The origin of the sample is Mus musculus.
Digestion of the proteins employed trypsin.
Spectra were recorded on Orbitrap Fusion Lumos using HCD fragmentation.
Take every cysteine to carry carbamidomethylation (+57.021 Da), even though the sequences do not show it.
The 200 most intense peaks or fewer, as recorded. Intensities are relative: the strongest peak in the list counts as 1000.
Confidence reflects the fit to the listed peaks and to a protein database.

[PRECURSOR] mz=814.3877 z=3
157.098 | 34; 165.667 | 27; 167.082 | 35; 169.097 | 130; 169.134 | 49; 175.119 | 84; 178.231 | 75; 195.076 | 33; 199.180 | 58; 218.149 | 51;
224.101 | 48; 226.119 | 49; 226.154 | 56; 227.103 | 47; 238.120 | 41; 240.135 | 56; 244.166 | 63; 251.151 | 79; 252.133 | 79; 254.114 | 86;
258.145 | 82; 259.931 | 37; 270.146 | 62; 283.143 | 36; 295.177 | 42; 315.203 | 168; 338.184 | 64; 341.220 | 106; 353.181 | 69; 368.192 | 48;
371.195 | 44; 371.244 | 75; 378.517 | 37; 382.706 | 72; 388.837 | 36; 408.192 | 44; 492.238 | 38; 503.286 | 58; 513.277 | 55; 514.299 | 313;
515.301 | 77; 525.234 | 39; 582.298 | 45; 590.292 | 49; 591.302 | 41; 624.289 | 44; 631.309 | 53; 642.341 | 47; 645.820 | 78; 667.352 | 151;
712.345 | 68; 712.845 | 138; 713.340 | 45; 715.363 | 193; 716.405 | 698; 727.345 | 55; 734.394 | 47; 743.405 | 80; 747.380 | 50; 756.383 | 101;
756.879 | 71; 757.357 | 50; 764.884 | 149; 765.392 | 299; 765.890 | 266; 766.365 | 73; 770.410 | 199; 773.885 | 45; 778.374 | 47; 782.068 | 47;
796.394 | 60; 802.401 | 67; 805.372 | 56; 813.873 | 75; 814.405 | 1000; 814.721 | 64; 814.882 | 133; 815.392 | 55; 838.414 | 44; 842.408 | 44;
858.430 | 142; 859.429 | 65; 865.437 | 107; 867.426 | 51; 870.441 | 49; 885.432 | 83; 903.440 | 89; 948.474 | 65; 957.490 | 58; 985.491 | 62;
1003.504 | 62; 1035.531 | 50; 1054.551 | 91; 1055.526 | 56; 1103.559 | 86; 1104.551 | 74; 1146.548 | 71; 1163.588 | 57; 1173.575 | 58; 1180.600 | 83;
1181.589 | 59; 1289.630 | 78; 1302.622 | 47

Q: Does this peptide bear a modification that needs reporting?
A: Yes, list phosphorylation on S14.

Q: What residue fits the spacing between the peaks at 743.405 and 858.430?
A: The match is aspartate (D): gap 115.025, residue mass 115.027.

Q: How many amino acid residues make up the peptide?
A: Residues: 24.

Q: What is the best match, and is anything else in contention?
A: APSRTPGPPSSQGS(ph)PVDTQPAAQK
Est. probability: 0.98
Competing matches: none close

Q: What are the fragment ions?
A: 169.097 is b2, 238.120 is b3-H2O, 240.135 is internal PAA, 252.133 is internal PGP, 258.145 is y2-NH3, 353.181 is internal TPGP, 368.192 is internal QPAA, 382.706 is b8++, 513.277 is b5, 514.299 is y5, 515.301 is y5 M+1, 582.298 is b12++, 667.352 is b7, 743.405 is y7, 747.380 is b8-NH3, 858.430 is y8, 859.429 is y8 M+1, 867.426 is y18-H3PO4++, 1035.531 is b11, 1054.551 is y10, 1146.548 is b12-NH3, 1163.588 is b12, 1180.600 is y12-H3PO4, 1289.630 is b14-H3PO4

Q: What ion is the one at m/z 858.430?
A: The annotation at m/z 858.430 is y8, which stands for the last 8 residues (DTQPAAQK), charge 1+.

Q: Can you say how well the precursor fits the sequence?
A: The theoretical m/z is 814.3867, which gives an error of +1.2 ppm.

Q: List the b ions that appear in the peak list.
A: b2, b5, b7, b8, b11 and b12.